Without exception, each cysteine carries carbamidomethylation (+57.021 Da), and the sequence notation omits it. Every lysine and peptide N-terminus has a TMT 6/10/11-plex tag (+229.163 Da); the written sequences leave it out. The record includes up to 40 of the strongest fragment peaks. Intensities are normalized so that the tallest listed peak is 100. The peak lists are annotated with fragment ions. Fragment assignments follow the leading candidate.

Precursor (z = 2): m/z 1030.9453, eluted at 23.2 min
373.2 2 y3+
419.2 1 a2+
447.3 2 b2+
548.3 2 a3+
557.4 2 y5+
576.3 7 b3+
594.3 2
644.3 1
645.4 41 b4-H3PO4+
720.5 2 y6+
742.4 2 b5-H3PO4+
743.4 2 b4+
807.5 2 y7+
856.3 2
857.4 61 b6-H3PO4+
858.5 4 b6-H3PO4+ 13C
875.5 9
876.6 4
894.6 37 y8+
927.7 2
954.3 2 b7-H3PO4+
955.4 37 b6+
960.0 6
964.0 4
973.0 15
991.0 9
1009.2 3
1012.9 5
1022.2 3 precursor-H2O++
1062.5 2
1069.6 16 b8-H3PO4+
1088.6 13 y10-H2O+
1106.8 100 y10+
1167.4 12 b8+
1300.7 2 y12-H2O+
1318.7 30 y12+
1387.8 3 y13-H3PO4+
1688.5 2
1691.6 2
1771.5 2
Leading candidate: GCES(ph)PDPDSSYALTPR
Match confidence: 99%
Modifications: phosphorylation on S4
Explained intensity: 85%
Bond coverage: 9 of 15
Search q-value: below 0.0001
From protein: Isoform 5 of Myocyte-specific enhancer factor 2C (MEF2C, Q06413-5)
Precursor neutral mass: 2059.876 Da
Order taken from the database: G1-C2, P5-D6, P7-D8, A12-L13, T14-R16

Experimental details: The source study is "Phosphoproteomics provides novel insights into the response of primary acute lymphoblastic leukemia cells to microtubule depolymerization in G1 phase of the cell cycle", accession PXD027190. In terms of species, the sample is from Homo sapiens. Sample conditions: strain: ALL-5 primary acute lymphoblastic leukemia cells; material: cells (G1 phase, elutriated); health: acute lymphoblastic leukemia; medium: Iscove's Modified Dulbecco's Medium with supplements; extract: phosphopeptide enriched (TiO2 and Fe-NTA). The proteins underwent trypsin digestion. Recorded on Orbitrap Fusion Lumos. Low-resolution MS/MS; allow 0.5 m/z on fragment masses.